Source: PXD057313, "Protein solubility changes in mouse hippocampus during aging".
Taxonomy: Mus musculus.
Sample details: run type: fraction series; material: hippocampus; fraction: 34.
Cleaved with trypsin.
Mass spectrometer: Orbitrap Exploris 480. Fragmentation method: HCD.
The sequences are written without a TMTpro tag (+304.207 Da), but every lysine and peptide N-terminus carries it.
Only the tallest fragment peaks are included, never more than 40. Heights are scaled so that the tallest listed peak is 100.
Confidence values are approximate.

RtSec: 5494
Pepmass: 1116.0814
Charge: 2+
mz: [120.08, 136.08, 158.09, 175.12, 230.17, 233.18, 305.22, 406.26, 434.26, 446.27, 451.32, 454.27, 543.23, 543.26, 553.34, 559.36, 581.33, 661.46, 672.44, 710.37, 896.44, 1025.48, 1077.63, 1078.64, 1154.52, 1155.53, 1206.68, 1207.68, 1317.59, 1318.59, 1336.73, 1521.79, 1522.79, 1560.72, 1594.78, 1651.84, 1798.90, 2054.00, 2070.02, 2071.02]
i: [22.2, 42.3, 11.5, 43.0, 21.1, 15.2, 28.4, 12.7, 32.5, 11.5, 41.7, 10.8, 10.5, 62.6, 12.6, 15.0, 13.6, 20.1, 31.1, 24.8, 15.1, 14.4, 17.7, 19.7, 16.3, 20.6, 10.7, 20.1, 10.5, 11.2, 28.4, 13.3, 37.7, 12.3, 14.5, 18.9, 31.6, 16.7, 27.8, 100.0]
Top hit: EFEGEEEYLEILGITR, 0.99
PTMs: only the fixed ones
Calculated mass: 2230.1330 Da
Precursor error: +6.8 ppm
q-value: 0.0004
Species: Mus musculus
Observed mass: 2230.148 Da
Peaks accounted for:
mz,ion
120.08,imm(F)
136.08,imm(Y)
158.09,y1-NH3
175.12,y1
305.22,intact tag
406.26,a1
434.26,b1
446.27,y4
553.34,a2
559.36,y5
581.33,b2
672.44,y6
710.37,b3
896.44,b5
1025.48,b6
1077.63,y9
1078.64,y9 M+1
1154.52,b7
1155.53,b7 M+1
1206.68,y10
1317.59,b8
1318.59,b8 M+1
1521.79,y13